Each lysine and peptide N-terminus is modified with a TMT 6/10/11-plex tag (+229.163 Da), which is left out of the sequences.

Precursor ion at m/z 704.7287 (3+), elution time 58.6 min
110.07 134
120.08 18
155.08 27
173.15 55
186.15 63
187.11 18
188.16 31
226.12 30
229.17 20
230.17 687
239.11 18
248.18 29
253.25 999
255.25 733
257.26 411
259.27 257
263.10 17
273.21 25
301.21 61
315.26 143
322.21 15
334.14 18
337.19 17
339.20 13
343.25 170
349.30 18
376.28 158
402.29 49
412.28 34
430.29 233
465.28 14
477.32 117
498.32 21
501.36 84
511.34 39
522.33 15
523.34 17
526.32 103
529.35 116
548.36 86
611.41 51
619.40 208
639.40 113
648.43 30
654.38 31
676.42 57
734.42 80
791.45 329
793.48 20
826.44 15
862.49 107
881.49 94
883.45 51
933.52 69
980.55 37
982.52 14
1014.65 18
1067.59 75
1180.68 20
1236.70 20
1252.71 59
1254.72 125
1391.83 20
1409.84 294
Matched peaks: [(230.17, "whole tag"), (376.28, "y1"), (110.07, "Imm-H"), (639.40, "b4"), (526.32, "b3"), (301.21, "b1"), (883.45, "y6"), (611.41, "a4"), (654.38, "y3"), (273.21, "a1"), (498.32, "a3"), (793.48, "b6"), (120.08, "Imm-F"), (523.34, "y2"), (826.44, "y5"), (982.52, "y7")]
Putative IDs:
- APQIPGVTHVGGDMFK | strong
Modifications: only the fixed ones
Formula: C90[13C]8H156N22[15N]2O25S
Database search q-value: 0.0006
Protein: Caffeic acid 3-O-methyltransferase (KIW84_010055, A0A9D4YJV1)
Species: Pisum sativum
Measured neutral mass: 2111.164 Da
Further peaks fit a co-eluting peptide: LSVFDAATK, 2+, precursor 705.42. Ions: b2 430.29, y2 477.32, b3 529.35, y3 548.36, y4 619.40, b4 676.42, y5 734.42, b5 791.45, b6 862.49, y6 881.49, b7 933.52, y8 1067.59

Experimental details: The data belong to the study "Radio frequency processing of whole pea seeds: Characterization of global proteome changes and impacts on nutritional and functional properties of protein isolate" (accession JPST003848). Species of origin: Lathyrus oleraceus subsp. oleraceus. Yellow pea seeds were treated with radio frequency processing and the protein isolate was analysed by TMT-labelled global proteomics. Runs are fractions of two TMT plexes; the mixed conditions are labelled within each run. The proteins underwent trypsin digestion. Mass spectrometer used: Q Exactive.